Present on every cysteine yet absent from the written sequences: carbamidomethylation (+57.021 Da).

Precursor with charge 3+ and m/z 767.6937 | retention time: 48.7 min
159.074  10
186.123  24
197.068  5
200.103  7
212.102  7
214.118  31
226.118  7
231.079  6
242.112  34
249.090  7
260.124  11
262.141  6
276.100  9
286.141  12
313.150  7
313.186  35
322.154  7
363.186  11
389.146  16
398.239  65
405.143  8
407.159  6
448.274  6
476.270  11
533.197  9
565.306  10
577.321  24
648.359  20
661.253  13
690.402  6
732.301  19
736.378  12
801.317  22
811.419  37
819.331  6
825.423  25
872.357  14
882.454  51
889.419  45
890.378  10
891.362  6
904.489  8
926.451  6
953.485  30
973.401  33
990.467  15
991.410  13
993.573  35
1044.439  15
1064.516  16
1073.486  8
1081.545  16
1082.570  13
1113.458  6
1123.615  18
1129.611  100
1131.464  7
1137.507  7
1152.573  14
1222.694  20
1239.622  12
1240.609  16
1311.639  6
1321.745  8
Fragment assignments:
- 212.102: b2-CH4SO
- 242.112: internal SAT-H2O
- 260.124: internal SAT
- 262.141: y2
- 276.100: b2
- 363.186: y3
- 405.143: b3
- 476.270: y4
- 533.197: b4
- 577.321: y5
- 648.359: y6
- 661.253: b5
- 732.301: b6
- 801.317: b7-H2O
- 811.419: y7
- 819.331: b7
- 872.357: b8-H2O
- 882.454: y8
- 890.378: b8
- 953.485: y9
- 973.401: b9-H2O
- 991.410: b9
- 1044.439: b10-H2O
- 1064.516: y10-NH3
- 1081.545: y10
- 1131.464: b11-H2O
- 1152.573: y11
- 1239.622: y12
Suggested sequence: M(+15.99)QEQQASATASAQAAYATLTDK (confidence 99%)
Chemical formula: C94H153N27O38S | Share of listed intensity explained: 43% | Backbone bonds with an ion: 19 of 21 | Measured neutral mass: 2300.059 Da

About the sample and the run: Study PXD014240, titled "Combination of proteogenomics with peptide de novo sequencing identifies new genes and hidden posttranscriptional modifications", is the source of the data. The biological material was derived from Sordaria macrospora. Experimental condition: strain: R19027 (wild type); genotype: wild type; genome: PRJNA391581; material: mycelium; time: 7 days; medium: BMM liquid medium; method: trypsin digestion, pH 8. Digestion of the proteins employed trypsin.